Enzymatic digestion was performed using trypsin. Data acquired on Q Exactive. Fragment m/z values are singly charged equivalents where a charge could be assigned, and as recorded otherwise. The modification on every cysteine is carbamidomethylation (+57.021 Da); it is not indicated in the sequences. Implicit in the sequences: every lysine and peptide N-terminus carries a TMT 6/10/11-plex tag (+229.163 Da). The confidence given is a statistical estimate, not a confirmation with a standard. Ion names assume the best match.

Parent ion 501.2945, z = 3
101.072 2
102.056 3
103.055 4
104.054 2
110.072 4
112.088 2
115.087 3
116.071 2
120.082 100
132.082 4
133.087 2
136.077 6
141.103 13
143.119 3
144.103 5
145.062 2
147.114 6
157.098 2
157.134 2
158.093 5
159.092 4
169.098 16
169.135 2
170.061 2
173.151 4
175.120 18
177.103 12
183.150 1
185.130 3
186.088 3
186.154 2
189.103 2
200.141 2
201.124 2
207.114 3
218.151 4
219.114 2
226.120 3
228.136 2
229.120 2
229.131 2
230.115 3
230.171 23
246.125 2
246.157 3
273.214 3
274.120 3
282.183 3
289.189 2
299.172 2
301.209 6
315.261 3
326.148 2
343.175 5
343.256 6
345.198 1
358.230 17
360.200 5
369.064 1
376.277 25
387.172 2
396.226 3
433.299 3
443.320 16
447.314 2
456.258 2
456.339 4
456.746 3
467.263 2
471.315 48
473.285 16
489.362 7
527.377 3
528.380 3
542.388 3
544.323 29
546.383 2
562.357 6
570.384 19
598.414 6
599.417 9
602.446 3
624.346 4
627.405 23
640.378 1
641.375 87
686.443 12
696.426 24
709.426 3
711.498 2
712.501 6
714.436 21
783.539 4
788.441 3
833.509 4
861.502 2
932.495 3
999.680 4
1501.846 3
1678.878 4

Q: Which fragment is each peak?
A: 175.12 y1, 246.16 y2, 360.20 y3, 473.29 y4, 544.32 y5, 641.38 y6, 788.44 y7, 932.50 y9, 301.21 b1, 358.23 b2, 471.32 b3, 570.38 b4, 627.41 b5, 714.44 b6, 861.50 b7, 158.09 y1-NH3, 229.13 y2-NH3, 343.18 y3-NH3, 456.26 y4-NH3, 624.35 y6-NH3, 696.43 b6-H2O, 273.21 a1, 443.32 a3, 542.39 a4, 686.44 a6, 833.51 a7, 141.10 int PA-CO, 145.06 int GS, 157.10 int VG, 157.13 int AL-CO, 169.10 int PA, 185.13 int AL, 186.09 int NA, 200.14 int LN-CO, 228.14 int LN, 282.18 int PAL, 299.17 int ALN, 396.23 int PALN, 467.26 int PALNA, 112.09 imm. R-NH3, 120.08 imm. F, 230.17 intact tag

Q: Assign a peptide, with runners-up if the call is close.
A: AGIVGSFPALNAR, high, 99%

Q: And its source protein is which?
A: Nitronate monooxygenase (nppD, Q0KEX7), residues 38 to 50; it is shared, with other genes numbering 1.

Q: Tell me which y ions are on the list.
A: y1, y2, y3, y4, y5, y6, y7 and y9.